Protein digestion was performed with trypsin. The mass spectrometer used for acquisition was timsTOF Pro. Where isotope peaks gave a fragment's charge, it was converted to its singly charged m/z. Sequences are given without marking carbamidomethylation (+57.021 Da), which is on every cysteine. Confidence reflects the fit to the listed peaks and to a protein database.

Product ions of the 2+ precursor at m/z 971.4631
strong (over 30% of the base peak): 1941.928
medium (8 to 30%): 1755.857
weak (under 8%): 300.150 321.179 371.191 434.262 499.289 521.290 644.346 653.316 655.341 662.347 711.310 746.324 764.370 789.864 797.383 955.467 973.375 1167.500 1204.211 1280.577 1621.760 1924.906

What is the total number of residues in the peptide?
It has 17 residues.

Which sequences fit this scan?
- ADLAKYICENQDSISSK (firm)

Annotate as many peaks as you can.
m/z 1941.928: precursor
m/z 1755.857: y15
m/z 662.347: b6
m/z 644.346: b6-18
m/z 499.289: b5
m/z 300.150: b3
m/z 371.191: b4
m/z 1280.577: y11
m/z 1621.760: b14
m/z 1167.500: y10
m/z 746.324: b13-17^2
m/z 521.290: y5
m/z 764.370: y7
m/z 434.262: y4
m/z 321.179: y3
m/z 711.310: b12^2